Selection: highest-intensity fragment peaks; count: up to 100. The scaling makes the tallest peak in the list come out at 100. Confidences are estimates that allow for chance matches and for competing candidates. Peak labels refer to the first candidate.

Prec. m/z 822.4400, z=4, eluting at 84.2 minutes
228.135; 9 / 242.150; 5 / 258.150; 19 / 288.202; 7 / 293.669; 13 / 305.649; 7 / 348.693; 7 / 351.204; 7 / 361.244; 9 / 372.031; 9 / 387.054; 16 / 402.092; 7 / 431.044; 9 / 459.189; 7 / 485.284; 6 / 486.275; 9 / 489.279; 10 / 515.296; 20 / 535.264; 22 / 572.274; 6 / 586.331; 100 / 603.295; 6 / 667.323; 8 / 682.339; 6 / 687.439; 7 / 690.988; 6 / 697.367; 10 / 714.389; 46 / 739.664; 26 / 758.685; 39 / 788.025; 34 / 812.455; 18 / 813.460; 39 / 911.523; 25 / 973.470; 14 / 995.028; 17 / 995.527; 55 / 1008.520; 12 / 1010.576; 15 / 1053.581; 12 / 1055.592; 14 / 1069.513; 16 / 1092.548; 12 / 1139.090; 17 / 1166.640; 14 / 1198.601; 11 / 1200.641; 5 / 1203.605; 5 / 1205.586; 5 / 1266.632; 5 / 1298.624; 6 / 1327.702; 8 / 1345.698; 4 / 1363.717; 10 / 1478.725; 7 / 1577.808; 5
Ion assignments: 361.244 is y3 +TIK; 687.439 is y6 +NLV; 1363.717 is y12; 1478.725 is y13 +D; 1577.808 is y14 +V; 1139.090 is y20²⁺; 812.455 is b7; 911.523 is b8 +V; 1010.576 is b9 +V; 1345.698 is y12-H2O
Ranked matches:
* LKNLEDVVVPTMEIKVDPTGEYENLVTIK (0.90)
Mods: none | Monoisotopic mass: 3285.7418 Da | Precursor error: -3.3 ppm | Backbone bonds with an ion: 8 of 28 | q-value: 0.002 | Residues the ladder does not order: L1-V7, P10-K15, P18-E23, N24-V26, T27-K29

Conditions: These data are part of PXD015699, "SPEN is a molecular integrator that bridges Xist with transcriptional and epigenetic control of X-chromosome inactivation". This one is from Mus musculus. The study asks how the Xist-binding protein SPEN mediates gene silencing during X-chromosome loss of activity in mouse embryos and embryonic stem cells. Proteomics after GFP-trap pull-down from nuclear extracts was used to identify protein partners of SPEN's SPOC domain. Recorded for this sample: material: nuclear extract; extract: GFP-trap immunoprecipitate. Cleaved with trypsin. Acquired on Q Exactive HF-X with HCD.